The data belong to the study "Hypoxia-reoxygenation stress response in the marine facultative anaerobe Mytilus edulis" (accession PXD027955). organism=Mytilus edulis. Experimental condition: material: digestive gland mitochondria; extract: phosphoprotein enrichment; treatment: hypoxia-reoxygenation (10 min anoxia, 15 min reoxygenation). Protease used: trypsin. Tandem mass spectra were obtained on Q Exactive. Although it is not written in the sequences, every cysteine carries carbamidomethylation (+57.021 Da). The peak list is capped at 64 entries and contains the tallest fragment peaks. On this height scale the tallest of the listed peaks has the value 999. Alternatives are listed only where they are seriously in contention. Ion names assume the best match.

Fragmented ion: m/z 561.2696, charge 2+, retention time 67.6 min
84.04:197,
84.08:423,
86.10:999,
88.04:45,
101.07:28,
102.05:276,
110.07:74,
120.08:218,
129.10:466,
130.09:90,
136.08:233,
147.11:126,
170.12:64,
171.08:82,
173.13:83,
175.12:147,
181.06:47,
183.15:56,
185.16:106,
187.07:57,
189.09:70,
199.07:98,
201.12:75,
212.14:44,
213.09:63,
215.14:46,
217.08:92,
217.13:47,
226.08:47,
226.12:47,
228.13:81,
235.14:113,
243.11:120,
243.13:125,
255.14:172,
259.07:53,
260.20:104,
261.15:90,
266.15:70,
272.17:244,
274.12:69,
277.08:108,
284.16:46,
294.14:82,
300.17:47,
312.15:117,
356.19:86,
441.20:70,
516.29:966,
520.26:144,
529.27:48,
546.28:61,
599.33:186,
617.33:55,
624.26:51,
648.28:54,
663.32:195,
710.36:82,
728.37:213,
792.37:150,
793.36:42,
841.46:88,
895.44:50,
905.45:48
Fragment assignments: 84.04 = imm E-H2O, 86.10 = imm L/I, 102.05 = a1, 120.08 = imm F, 173.13 = int. SL-CO, 175.12 = y1, 189.09 = a2, 199.07 = b2-H2O, 201.12 = int. SL, 215.14 = int. LE-CO, 217.08 = b2, 243.13 = int. LE, 255.14 = y2-NH3, 259.07 = int. EM(+15.99)-H2O, 272.17 = y2, 277.08 = int. EM(+15.99), 312.15 = b3-H2O, 441.20 = b4-H2O, 516.29 = y4, 529.27 = precursor-CH4SO++, 599.33 = y5-CH4SO, 663.32 = y5, 728.37 = y6-CH4SO, 792.37 = y6, 841.46 = y7-CH4SO, 905.45 = y7
Likeliest peptide: ESLEM(+15.99)PFPR - very strong
Chemical formula: C49H76N12O16S
Calculated mass: 1120.5223 Da
Bond coverage: 6 of 8
Source protein: NAD(P)H oxidase (H2O2-forming) (MEDL_7909, A0A8S3QDP3)
Position in protein: 135-143
Precursor neutral mass: 1120.525 Da